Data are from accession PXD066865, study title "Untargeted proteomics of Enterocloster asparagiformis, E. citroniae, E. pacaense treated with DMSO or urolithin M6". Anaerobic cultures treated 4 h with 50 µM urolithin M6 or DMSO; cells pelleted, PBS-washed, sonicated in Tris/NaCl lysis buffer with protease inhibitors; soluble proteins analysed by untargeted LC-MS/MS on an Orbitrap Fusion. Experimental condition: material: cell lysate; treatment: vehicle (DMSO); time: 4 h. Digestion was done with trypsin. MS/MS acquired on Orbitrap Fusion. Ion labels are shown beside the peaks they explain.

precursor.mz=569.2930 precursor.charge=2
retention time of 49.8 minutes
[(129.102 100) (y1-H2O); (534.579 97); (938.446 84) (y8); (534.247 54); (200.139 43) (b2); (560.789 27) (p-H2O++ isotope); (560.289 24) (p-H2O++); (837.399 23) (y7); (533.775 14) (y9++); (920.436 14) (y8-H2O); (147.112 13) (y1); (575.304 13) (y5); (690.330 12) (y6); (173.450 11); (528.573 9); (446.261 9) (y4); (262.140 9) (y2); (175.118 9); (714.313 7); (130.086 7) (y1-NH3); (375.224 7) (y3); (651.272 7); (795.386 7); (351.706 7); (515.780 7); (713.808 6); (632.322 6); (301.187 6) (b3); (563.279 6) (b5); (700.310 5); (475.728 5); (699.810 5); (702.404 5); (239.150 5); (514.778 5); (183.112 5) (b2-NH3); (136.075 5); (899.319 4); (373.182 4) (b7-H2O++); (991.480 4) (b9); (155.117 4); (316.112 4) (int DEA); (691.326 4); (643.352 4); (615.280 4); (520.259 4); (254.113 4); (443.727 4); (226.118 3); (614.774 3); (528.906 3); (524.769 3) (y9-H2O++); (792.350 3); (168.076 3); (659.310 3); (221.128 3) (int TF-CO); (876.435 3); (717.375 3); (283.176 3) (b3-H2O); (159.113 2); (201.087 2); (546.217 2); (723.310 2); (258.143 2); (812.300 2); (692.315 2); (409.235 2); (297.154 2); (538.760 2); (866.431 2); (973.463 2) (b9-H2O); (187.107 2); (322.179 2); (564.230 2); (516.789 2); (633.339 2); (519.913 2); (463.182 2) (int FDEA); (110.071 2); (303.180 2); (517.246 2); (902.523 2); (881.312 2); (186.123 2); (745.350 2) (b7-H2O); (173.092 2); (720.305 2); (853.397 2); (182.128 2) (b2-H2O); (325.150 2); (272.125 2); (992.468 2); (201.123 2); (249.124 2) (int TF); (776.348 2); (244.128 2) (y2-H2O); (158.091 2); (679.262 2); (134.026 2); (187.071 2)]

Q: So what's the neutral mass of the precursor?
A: Evaluating 2 × (m/z − 1.00728) gives 1136.571 Da.

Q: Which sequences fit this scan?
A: AKTFDEALDK
Est. probability: 99%
Apparently also in the isolation window: EAAAYDEAAVK, charge 2, m/z 569.27; its peaks: 201.09 [b2]; 272.13 [b3]; 632.32 [y6]; 795.39 [y7]; 866.43 [y8]